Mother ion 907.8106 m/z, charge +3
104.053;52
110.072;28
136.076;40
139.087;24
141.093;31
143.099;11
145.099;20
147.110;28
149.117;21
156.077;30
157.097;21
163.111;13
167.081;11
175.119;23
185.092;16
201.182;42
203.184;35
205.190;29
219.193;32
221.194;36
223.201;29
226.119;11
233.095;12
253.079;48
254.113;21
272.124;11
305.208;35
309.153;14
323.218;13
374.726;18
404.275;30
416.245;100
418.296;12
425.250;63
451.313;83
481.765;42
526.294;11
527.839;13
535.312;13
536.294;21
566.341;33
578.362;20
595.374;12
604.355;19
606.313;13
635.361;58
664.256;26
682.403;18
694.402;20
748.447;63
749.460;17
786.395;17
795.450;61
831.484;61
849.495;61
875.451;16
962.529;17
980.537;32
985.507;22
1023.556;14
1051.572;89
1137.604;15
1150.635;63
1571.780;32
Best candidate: unknown

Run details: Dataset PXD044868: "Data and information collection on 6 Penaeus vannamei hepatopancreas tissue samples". This one is from Penaeus vannamei. The sample: material: hepatopancreas; treatment: white spot syndrome virus infection; time: 12 h post infection. The protease here was trypsin. Measurements were performed with Q Exactive HF as the instrument.